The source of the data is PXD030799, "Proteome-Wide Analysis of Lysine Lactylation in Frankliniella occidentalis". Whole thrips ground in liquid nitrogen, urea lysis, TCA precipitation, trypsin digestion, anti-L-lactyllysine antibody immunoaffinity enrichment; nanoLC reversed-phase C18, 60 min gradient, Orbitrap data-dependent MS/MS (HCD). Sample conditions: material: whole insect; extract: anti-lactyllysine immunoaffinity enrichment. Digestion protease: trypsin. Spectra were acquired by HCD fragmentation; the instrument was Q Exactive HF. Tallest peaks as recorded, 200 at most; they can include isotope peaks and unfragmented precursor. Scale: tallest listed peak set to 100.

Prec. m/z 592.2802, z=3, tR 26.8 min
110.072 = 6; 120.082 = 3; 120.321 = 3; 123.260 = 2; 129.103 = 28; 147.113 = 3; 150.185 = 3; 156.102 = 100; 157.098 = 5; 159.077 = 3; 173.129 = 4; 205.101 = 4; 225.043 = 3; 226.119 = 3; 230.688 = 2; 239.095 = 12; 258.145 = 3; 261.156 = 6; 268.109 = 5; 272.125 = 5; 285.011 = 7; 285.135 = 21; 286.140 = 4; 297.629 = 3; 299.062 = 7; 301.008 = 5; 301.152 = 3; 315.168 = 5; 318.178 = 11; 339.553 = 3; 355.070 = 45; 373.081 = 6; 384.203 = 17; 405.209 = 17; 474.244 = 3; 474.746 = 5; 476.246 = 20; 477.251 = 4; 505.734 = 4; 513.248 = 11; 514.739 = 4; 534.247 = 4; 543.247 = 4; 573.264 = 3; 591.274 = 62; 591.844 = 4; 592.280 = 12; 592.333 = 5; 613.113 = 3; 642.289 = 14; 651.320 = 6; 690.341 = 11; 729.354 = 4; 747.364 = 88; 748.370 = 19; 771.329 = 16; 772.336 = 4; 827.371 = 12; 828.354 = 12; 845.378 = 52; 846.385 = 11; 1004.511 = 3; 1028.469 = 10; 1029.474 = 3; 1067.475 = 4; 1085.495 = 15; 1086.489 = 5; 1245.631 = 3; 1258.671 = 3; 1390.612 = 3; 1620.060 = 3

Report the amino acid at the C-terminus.
Lysine (K).

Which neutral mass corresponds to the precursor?
1773.819 Da, which is the difference m/z − 1.00728 multiplied by 3.

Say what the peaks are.
y1 = 147.113, y2 = 261.156, y3 = 318.178, y4 = 405.209, y5 = 476.246, y7 = 690.341, y8 = 747.364, y9(2+) = 474.244, y10 = 1004.511, b2 = 285.135, b3 = 384.203, b4 = 513.248, b5 = 642.289, b6 = 771.329, b7 = 828.354, b8 = 1028.469, b8(2+) = 514.739, b9 = 1085.495, b9(2+) = 543.247, y1-H2O = 129.103, y3-NH3 = 301.152, y6-H2O = 573.264, y8-H2O = 729.354, b8-H2O(2+) = 505.734, b9-H2O = 1067.475, b9-H2O(2+) = 534.247, precursor(3+) = 592.280, internal GV = 157.098, internal AS = 159.077, internal GK[Lactyl] = 258.145, internal GVD = 272.125, internal VDA = 286.140, internal GK[Lactyl]G = 315.168, imm(H) = 110.072, imm(F) = 120.082, y5+i = 477.251, y8+i = 748.370, b6+i = 772.336, b8+i = 1029.474, b9+i = 1086.489

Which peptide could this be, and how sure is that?
FHVEEEGK[Lactyl]GVDASGNK (fairly confident, 90%)

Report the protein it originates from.
Phosphoglycerate kinase (LOC113211422, A0A6J1T4L8, Frankliniella occidentalis), residues 122 to 137.

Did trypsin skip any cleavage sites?
Count: 0.

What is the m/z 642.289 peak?
Peak m/z 642.289 -> b5: the first 5 residues (FHVEE), charge 1+.

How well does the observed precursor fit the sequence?
The computed m/z is 592.2796; the error is therefore +1.0 ppm.